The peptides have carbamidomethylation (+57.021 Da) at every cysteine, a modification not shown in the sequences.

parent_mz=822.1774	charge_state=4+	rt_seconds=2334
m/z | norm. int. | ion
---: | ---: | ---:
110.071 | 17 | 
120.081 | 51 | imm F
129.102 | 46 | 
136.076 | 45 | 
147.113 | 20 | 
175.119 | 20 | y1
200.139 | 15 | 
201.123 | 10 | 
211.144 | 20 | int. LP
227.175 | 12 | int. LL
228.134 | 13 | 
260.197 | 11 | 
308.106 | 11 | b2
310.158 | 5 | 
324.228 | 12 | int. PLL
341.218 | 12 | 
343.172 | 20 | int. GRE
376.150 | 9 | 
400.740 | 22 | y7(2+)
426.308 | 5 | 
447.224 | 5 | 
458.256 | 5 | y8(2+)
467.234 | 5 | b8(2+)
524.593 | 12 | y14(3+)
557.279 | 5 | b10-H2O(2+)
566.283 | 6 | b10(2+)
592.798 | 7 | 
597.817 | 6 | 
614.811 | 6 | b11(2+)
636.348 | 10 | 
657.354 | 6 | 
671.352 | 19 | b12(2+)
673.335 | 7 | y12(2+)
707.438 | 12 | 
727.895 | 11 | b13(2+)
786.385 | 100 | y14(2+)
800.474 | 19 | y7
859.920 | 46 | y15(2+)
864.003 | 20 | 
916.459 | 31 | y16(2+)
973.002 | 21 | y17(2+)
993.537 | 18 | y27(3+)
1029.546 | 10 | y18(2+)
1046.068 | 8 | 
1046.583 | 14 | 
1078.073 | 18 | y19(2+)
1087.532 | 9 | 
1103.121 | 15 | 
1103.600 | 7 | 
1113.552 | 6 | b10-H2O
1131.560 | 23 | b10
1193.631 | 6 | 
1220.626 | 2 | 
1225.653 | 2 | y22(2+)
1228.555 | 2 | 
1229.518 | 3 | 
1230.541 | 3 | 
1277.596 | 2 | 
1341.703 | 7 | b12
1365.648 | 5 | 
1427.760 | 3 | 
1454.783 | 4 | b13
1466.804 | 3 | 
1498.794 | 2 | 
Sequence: FCASTRLPPTPLLLFPEEEATN[Deamidated]GREGLLR
Confidence: 90%
Close rivals: none in contention
Modifications: deamidation on N22 | Chemical formula: C146H233N39O45S | Precursor mass error: -1.8 ppm | Matched intensity: 60% | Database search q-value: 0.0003 | Protein's organism: Homo sapiens | Precursor neutral mass: 3284.680 Da

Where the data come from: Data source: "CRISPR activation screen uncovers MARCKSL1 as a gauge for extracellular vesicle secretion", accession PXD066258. The sample was sourced from Homo sapiens. The protease here was trypsin. Fragmentation technique: HCD.